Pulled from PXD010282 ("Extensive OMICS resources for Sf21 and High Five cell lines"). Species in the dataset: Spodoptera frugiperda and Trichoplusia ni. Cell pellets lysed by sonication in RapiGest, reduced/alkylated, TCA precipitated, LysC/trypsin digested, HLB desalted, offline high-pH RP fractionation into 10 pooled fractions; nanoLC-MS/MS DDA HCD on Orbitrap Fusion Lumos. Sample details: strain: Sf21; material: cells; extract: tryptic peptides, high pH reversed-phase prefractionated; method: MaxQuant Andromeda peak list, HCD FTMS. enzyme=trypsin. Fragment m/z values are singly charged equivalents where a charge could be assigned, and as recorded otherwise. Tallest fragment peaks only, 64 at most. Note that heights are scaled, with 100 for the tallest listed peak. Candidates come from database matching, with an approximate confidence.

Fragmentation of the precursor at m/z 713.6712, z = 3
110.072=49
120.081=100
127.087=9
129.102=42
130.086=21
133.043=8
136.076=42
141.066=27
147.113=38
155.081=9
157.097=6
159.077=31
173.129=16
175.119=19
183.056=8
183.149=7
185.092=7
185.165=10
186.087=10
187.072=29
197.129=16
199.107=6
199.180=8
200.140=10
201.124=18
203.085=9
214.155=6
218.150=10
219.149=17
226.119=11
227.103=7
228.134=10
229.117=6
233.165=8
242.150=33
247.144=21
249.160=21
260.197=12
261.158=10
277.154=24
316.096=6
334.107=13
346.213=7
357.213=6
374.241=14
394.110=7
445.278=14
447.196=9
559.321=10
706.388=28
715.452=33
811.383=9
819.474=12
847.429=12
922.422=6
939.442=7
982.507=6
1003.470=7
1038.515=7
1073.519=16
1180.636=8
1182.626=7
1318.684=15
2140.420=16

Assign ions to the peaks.
mz,ion
110.072,H immonium
120.081,F immonium
129.102,y1-H2O
130.086,y1-NH3
147.113,y1
159.077,a2
187.072,b2
260.197,y2
316.096,b3-H2O
334.107,b3
357.213,y3-NH3
374.241,y3
394.110,M(+15.99)MD internal
445.278,y4
447.196,FNAN internal
559.321,y5
706.388,y6
819.474,y7
1318.684,y12

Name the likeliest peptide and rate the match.
GEM(+15.99)MDLQHGSAFLFNANIK
Confidence in the match: 0.98
Runners-up: none

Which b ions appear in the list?
b2 and b3.

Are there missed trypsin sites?
Zero.

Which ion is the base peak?
At m/z 120.081: F immonium, corresponding to the immonium ion of phenylalanine.